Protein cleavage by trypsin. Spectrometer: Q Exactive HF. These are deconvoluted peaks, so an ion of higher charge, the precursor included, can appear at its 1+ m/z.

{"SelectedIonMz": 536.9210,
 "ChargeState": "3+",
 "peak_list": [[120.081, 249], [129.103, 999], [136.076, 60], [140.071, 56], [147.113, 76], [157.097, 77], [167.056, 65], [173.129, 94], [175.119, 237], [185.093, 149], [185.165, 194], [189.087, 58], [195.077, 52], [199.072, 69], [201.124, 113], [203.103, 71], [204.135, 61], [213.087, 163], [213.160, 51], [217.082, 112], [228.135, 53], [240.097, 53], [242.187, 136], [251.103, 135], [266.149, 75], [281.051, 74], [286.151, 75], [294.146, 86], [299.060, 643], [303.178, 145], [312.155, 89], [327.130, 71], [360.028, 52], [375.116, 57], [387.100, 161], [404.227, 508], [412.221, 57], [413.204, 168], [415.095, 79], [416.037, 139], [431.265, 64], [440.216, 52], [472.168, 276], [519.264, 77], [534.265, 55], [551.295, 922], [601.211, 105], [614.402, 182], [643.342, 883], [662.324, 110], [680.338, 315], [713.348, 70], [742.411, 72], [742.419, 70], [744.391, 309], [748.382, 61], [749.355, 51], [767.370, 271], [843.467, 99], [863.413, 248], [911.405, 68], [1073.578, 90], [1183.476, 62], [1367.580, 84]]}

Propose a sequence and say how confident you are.
LKPSN[Deamidated]GDESEFTQR (0.95)

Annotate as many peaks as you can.
ion	m/z
y1	175.119
y2	303.178
y3	404.227
y4	551.295
y5	680.338
y6	767.370
y12	1367.580
b2	242.187
b7	713.348
y2-NH3	286.151
y4-NH3	534.265
y5-H2O	662.324
y6-H2O	749.355
b9-H2O	911.405
SN[Deamidated]GD internal	375.116
PSN[Deamidated]GD internal	472.168
PSN[Deamidated]GDE internal	601.211
imm F	120.081

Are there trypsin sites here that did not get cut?
None present.

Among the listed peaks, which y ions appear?
y1, y2, y3, y4, y5, y6 and y12.

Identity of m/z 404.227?
Peak m/z 404.227 -> y3: the last 3 residues (TQR), charge 1+.